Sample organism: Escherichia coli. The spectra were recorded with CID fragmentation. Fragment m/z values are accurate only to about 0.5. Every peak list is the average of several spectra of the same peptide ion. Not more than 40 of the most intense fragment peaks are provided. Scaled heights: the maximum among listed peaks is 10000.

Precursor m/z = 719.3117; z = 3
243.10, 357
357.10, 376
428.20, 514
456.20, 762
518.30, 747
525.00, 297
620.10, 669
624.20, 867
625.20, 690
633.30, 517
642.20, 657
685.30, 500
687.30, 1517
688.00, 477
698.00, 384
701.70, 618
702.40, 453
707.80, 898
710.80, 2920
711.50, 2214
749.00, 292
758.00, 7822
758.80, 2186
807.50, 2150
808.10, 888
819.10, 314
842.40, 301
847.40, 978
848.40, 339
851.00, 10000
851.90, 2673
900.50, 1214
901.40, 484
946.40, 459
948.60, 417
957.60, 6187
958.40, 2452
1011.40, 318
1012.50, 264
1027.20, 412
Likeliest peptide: LENVSVGC(cam)C(cam)GM(ox)AGTYGHEAK
Chance of being right: 90%
Competing matches: n/a
Formula: C87H138N26O32S3 | Calculated mass: 2154.9133 Da | Source protein: D-2-hydroxyglutarate dehydrogenase (ydiJ, P77748) | Protein positions: 943-962 | Species: Escherichia coli | Order not fixed by the main ion series: L1-E2, G7-K20
Assignments:
| m/z | ion |
|---|---|
| 243.10 | b2 |
| 357.10 | b3 |
| 456.20 | b4 |
| 624.20 | b6-H2O |
| 642.20 | b6 |
| 687.30 | y6-NH3 |
| 758.00 | y14++ |
| 807.50 | y15++ |
| 851.00 | y16++ |
| 900.50 | y17++ |
| 957.60 | y18++ |